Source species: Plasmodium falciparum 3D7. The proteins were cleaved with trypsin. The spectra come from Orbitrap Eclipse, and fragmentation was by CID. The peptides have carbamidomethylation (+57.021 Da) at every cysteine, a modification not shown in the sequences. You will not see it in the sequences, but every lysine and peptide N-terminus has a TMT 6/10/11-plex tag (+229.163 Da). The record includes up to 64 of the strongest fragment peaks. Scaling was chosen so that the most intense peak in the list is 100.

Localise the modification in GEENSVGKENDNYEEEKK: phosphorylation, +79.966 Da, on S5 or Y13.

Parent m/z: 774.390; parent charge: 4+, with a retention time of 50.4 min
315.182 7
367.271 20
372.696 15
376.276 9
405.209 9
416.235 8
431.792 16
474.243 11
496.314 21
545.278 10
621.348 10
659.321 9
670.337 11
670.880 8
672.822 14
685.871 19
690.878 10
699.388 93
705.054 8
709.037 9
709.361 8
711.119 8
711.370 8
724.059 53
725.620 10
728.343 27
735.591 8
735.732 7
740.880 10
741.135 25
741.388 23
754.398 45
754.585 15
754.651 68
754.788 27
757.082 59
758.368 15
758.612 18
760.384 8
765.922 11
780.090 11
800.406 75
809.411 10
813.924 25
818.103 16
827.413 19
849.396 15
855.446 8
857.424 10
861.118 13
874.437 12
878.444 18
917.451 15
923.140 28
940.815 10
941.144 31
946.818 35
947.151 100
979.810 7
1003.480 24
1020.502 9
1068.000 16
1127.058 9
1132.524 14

A modification at S5 accounts for y7 2+ at 699.388, y12 3+ at 724.059 and y13 3+ at 757.082, whereas one at Y13 does not. The site is S5: GEENS(ph)VGKENDNYEEEKK.

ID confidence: very strong
Marked peaks: 367.271: y2 2+, 376.276: y1, 416.235: b2, 431.792: y3 2+, 496.314: y4 2+, 545.278: b3, 621.348: b8-H3PO4 2+, 659.321: b4, 670.337: b8 2+, 685.871: b9-H3PO4 2+, 690.878: y7-NH3 2+, 699.388: y7 2+, 705.054: y11 3+, 724.059: y12 3+, 728.343: b5-H3PO4, 757.082: y13 3+, 800.406: b11-H3PO4 2+, 813.924: y9 2+, 827.413: b6-H3PO4, 849.396: b11 2+, 857.424: b12-H3PO4 2+, 878.444: y10 2+, 1003.480: b14-H3PO4 2+, 1068.000: b15-H3PO4 2+, 1132.524: b16-H3PO4 2+